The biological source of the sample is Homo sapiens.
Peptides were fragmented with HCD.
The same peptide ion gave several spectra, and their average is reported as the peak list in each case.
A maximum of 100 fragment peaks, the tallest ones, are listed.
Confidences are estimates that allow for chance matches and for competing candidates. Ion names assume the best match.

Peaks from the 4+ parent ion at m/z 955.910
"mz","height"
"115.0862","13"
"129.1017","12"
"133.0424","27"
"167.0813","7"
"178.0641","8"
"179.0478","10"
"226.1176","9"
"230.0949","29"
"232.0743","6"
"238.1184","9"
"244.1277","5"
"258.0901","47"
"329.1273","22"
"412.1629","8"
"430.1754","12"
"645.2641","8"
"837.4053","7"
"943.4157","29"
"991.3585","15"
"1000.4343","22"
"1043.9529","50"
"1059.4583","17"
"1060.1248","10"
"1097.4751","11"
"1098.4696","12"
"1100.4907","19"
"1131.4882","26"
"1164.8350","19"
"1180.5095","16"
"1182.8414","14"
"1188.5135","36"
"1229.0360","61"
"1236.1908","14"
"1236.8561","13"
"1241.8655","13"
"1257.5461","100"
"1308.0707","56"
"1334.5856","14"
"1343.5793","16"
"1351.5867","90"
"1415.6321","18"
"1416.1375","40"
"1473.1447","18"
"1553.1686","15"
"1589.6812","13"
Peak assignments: 943.4157 y_16^2, 1000.4343 y_17^2 +N, 1043.9529 y_18^2 +S, 1100.4907 y_19^2 +I, 1180.5095 y_20^2 +C[+57.0215], 1229.0360 y_21^2 +P, 1257.5461 y_22^2 +G, 1308.0707 y_23^2 +T, 1351.5867 y_24^2 +S, 1415.6321 y_25^2 +K, 1473.1447 y_26^2 +D, 1553.1686 y_27^2 +C[+57.0215], 1059.4583 y_28^3 +A, 1097.4751 y_29^3 +N, 1164.8350 y_31^3 +TT, 1188.5135 y_32^3 +A, 1241.8655 y_33^3 +C[+57.0215], 258.0901 b_2 +PC[+57.0215], 329.1273 b_3 +A, 430.1754 b_4 +T, 645.2641 b_6 +TN, 991.3585 b_9 +AC[+57.0215]D, 412.1629 b_4-18, 230.0949 a_2, 232.0743 internal C[+57.0215]A, 244.1277 internal DK, 133.0424 imm(C(cam)), 1416.1375 y_25^2+i
Top candidate: PC[+57.0215]ATTNAC[+57.0215]DKSTGPC[+57.0215]ISNPC[+57.0215]GLRARC[+57.0215]GPC[+57.0215]NTFGY [99%]
Share of listed intensity explained: 80%; Bonds covered: 18 of 33; Protein match: Keratin, type I cuticular Ha3-I (KRT33A, O76009); Residues the ladder does not order: P19-Y34